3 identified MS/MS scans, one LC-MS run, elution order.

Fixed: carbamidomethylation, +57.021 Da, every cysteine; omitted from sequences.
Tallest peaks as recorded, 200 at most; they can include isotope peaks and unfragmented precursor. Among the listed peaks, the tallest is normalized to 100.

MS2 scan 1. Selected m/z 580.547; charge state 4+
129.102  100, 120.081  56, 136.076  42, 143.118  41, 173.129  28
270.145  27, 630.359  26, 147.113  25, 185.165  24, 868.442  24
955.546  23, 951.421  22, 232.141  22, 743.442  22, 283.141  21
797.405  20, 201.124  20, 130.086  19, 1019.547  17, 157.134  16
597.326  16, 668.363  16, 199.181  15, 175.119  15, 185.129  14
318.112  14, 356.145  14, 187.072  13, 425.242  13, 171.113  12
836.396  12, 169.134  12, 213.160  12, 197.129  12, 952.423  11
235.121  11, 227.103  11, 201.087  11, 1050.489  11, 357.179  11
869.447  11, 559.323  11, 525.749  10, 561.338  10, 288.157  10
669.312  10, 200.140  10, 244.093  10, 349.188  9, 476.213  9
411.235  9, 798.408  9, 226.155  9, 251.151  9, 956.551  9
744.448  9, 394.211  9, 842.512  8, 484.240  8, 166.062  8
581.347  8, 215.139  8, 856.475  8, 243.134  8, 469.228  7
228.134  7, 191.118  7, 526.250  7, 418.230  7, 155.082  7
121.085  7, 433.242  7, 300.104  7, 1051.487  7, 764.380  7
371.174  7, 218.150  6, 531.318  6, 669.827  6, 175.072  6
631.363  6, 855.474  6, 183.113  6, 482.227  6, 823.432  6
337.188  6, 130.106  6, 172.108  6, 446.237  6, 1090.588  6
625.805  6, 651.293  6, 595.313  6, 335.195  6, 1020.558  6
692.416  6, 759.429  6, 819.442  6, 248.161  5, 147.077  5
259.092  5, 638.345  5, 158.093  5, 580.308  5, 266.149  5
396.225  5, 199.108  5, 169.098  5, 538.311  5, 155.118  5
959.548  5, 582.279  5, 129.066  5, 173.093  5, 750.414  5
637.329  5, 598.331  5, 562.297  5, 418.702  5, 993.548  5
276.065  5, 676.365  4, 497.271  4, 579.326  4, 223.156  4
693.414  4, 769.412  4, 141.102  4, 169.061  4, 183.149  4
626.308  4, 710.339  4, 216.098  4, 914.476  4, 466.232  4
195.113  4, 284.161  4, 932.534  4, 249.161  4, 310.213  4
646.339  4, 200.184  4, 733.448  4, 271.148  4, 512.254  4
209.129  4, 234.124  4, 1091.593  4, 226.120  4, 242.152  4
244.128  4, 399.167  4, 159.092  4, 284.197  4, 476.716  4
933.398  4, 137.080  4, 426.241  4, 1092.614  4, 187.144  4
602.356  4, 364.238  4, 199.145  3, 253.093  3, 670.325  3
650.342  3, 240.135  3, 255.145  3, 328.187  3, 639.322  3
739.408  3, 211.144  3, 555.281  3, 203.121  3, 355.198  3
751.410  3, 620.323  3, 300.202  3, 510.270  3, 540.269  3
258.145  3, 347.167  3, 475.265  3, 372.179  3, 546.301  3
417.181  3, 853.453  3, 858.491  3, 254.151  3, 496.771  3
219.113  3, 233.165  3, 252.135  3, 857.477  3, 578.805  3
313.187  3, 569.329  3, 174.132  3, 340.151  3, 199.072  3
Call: KPEEIAEAISSLVDCDKNTAK selected as M+1
ID confidence: firm
Runners-up: nothing close
Species: Treponema denticola
Explained peaks: y(1) +K = 147.113; y(2) +A = 218.150; y(4) +NT = 433.242; y(5) +K = 561.338; y(6) +D = 676.365; y(7) +C = 836.396; y(7)²⁺ = 418.702; y(8) +D = 951.421; y(8)²⁺ = 476.213; y(9) +V = 1050.489; y(9)²⁺ = 525.749; y(11)²⁺ +SL = 625.805; b(2) +KP = 226.155; b(3) +E = 355.198; b(4) +E = 484.240; b(5) +I = 597.326; b(6) +A = 668.363; b(7) +E = 797.405; b(8) +A = 868.442; y(1)-H2O = 129.102; y(1)-NH3 = 130.086; y(2)-H2O = 200.140; y(2)-NH3 = 201.124; b(2)-NH3 = 209.129; b(3)-H2O = 337.188; b(3)-H2O²⁺ = 169.098; b(4)-H2O = 466.232; a(5) = 569.329; a(7) = 769.412; int. ISS-H2O = 270.145; int. ISS = 288.157; int. LVD = 328.187; int. PEE = 356.145; int. EEI = 372.179; int. PEEI = 469.228; int. PEEIA = 540.269; int. PEEIAE = 669.312; y(1)-H2O iso1 = 130.106; int. ISS-H2O iso1 = 271.148; y(8)²⁺ iso1 = 476.716; y(9)²⁺ iso1 = 526.250; b(5) iso1 = 598.331; y(11)²⁺ iso1 = 626.308; b(7) iso1 = 798.408; b(8) iso1 = 869.447; y(8) iso1 = 952.423; y(9) iso1 = 1051.487

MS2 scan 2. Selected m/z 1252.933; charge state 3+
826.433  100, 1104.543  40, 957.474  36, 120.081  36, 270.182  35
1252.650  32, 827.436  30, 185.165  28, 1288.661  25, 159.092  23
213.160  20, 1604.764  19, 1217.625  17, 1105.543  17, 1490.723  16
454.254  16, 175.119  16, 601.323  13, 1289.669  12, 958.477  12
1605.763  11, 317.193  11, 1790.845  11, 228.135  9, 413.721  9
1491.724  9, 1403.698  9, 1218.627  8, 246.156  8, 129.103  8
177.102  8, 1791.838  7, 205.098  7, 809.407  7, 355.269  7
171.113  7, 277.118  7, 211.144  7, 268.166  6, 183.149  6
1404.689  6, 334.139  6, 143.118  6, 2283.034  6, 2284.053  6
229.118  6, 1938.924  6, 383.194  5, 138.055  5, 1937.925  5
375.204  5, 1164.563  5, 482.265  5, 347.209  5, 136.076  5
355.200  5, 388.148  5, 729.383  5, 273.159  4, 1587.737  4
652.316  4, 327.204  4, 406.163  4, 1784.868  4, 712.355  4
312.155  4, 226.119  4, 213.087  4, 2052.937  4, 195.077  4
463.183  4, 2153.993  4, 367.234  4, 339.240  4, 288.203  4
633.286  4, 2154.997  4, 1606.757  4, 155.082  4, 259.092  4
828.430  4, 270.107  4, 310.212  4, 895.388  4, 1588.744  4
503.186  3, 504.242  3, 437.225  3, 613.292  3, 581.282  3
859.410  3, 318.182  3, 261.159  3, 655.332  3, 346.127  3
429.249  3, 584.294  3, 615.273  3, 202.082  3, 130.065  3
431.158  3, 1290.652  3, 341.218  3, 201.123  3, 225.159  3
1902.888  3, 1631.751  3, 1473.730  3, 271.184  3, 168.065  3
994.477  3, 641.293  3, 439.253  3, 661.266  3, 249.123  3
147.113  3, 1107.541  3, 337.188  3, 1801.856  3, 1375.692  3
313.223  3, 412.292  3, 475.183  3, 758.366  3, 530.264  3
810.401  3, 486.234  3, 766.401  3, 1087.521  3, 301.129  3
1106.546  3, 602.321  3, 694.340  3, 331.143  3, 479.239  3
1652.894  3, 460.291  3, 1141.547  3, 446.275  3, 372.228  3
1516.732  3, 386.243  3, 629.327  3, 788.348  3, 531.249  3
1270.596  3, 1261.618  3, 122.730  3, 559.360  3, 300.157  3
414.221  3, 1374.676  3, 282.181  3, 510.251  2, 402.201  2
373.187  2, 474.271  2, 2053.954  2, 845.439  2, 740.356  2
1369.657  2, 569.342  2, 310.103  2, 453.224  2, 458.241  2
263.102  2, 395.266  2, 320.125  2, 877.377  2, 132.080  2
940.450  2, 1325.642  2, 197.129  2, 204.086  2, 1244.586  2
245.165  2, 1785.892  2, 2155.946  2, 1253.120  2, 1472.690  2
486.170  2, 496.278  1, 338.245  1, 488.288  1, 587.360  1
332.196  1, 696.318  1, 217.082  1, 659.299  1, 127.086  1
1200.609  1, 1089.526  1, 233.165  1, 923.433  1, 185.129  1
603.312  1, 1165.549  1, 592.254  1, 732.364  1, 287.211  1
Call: LVGLGFEEFDGPLVETDFWNSDALFMPQFHAAR selected as M+1
ID confidence: firm
Runners-up: nothing close
Species: Treponema denticola
Explained peaks: y(1) +R = 175.119; y(2) +A = 246.156; y(3) +A = 317.193; y(4) +H = 454.254; y(5) +F = 601.323; y(6) +Q = 729.383; y(7) +P = 826.433; y(7)²⁺ = 413.721; y(8) +M = 957.474; y(8)²⁺ = 479.239; y(9) +F = 1104.543; y(10) +L = 1217.625; y(11) +A = 1288.661; y(12) +D = 1403.698; y(13) +S = 1490.723; y(14) +N = 1604.764; y(15) +W = 1790.845; y(16) +F = 1937.925; y(17) +D = 2052.937; y(18) +T = 2153.993; y(19) +E = 2283.034; b(2) +LV = 213.160; b(3) +G = 270.182; b(6) +LGF = 587.360; b(8) +EE = 845.439; b(10) +FD = 1107.541; b(11) +G = 1164.563; b(12) +P = 1261.618; y(4)-NH3 = 437.225; y(5)-NH3 = 584.294; y(6)-NH3 = 712.355; y(7)-NH3 = 809.407; y(8)-NH3 = 940.450; y(9)-NH3 = 1087.521; y(10)-NH3 = 1200.609; y(14)-NH3 = 1587.737; b(6)-H2O = 569.342; b(10)-H2O = 1089.526; a(2) = 185.165; a(6) = 559.360; int. GP-CO = 127.086; int. GL-CO = 143.118; int. GP = 155.082; int. GL = 171.113; int. GF-CO = 177.102; int. PL-CO = 183.149; int. AL = 185.129; int. VE-CO = 201.123; int. NS = 202.082; int. GF = 205.098; int. PL = 211.144; int. TD = 217.082; int. PQ = 226.119; int. GLG = 228.135; int. VE = 229.118; int. LF-CO = 233.165; int. FE-CO = 249.123; int. EE = 259.092; int. LF = 261.159; int. FD = 263.102; int. GPL = 268.166; int. DGP = 270.107; int. FE = 277.118; int. DAL = 300.157; int. WN = 301.129; int. PLV = 310.212; int. LGF = 318.182; int. FDG = 320.125; int. VGLG = 327.204; int. ALF = 332.196; int. GFE = 334.139; int. ETD = 346.127; int. GPLV = 367.234; int. PQF = 373.187; int. GLGF = 375.204; int. DGPL = 383.194; int. NSDA = 388.148; int. FEE = 406.163; int. PLVE = 439.253; int. GFEE = 463.183; int. WNSD = 503.186; int. PQFH = 510.251; int. PQFHA = 581.282; int. PLVETD = 655.332; immonium F = 120.081; immonium W = 159.092; b(3) iso1 = 271.184; y(7)²⁺ iso1 = 414.221; y(5) iso1 = 602.321; y(7) iso1 = 827.436; y(8) iso1 = 958.477; y(9) iso1 = 1105.543; y(9) iso2 = 1106.546; y(10) iso1 = 1218.627; y(11) iso1 = 1289.669; y(12) iso1 = 1404.689; y(13) iso1 = 1491.724; y(14)-NH3 iso1 = 1588.744; y(14) iso1 = 1605.763; y(14) iso2 = 1606.757; y(15) iso1 = 1791.838; y(16) iso1 = 1938.924; y(17) iso1 = 2053.954; y(18) iso1 = 2154.997; y(19) iso1 = 2284.053

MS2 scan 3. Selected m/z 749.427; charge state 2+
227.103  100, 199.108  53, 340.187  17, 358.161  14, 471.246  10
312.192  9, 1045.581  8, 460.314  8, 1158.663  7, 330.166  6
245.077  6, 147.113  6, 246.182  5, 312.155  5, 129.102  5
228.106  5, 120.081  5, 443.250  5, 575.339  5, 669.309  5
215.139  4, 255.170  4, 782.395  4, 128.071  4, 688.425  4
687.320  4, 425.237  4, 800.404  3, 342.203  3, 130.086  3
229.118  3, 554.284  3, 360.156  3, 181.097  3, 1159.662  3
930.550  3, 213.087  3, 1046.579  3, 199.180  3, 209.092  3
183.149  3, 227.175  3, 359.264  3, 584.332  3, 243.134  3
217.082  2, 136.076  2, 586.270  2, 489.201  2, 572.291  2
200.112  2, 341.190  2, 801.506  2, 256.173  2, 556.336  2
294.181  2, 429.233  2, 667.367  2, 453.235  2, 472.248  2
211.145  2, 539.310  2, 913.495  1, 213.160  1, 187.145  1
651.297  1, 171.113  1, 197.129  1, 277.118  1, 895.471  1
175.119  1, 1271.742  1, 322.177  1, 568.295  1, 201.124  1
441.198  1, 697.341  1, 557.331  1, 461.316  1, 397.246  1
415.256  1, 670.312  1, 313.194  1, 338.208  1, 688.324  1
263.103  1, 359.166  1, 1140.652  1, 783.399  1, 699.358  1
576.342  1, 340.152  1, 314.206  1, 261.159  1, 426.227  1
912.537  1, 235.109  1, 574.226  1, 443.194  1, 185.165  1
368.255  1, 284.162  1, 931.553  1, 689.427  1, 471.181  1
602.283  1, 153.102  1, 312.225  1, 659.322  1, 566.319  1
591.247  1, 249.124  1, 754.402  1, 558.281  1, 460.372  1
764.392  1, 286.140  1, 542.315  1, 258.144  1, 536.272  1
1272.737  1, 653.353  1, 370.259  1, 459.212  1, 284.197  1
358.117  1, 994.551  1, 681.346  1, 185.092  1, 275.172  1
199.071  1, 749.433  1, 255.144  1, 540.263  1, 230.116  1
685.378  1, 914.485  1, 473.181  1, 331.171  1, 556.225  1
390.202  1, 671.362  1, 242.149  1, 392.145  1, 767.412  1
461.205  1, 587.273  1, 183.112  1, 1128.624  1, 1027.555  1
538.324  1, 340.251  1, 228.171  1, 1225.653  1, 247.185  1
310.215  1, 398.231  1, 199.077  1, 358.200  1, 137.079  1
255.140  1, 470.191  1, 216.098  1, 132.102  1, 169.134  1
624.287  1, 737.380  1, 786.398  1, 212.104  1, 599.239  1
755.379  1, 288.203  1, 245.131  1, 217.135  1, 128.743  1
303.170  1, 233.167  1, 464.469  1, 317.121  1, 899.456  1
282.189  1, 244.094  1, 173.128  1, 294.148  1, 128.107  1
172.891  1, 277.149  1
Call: [Delta:H(2)C(2)]-EAIIDELLDTLVK
ID confidence: good
Runners-up: nothing close
Species: Treponema denticola
Explained peaks: y(1) +K = 147.113; y(2) +V = 246.182; y(3) +L = 359.264; y(4) +T = 460.314; y(5) +D = 575.339; y(6) +L = 688.425; y(7) +L = 801.506; y(8) +E = 930.550; y(9) +D = 1045.581; y(10) +I = 1158.663; y(11) +I = 1271.742; b(2) +[Delta:H(2)C(2)]-EA = 227.103; b(3) +I = 340.187; b(5) +ID = 568.295; b(6) +E = 697.341; y(1)-H2O = 129.102; y(1)-NH3 = 130.086; y(2)-H2O = 228.171; y(5)-H2O = 557.331; y(8)-H2O = 912.537; y(10)-H2O = 1140.652; b(2)-H2O = 209.092; b(3)-H2O = 322.177; a(1) = 128.071; a(2) = 199.108; a(3) = 312.192; int. LV-CO = 185.165; int. TL-CO = 187.145; int. TL-H2O = 197.129; int. DT-H2O = 199.071; int. II-CO = 199.180; int. ID-CO = 201.124; int. LV = 213.160; int. TL = 215.139; int. DT = 217.082; int. II = 227.175; int. ID = 229.118; int. EL = 243.134; int. DE = 245.077; int. LDT-H2O = 312.155; int. TLV = 314.206; int. LDT = 330.166; int. IDE-H2O = 340.152; int. IID = 342.203; int. IDE = 358.161; int. DTLV = 429.233; int. LLDT = 443.250; int. IIDE = 471.246; a(2) iso1 = 200.112; b(2) iso1 = 228.106; y(2) iso1 = 247.185; a(3) iso1 = 313.194; int. LDT iso1 = 331.171; b(3) iso1 = 341.190; int. IDE iso1 = 359.166; y(4) iso1 = 461.316; int. IIDE iso1 = 472.248; y(5) iso1 = 576.342; y(6) iso1 = 689.427; y(8) iso1 = 931.553; y(9) iso1 = 1046.579; y(10) iso1 = 1159.662; y(11) iso1 = 1272.737

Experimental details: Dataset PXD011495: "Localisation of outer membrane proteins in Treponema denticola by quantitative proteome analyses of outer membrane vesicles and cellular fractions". The sample was obtained from Treponema denticola ATCC 35405. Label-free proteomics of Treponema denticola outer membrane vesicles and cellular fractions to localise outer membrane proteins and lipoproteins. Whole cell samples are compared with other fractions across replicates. Recorded for this sample: strain: ATCC 35405. The sample was digested using trypsin. MS2 spectra: HCD, acquired on Q Exactive.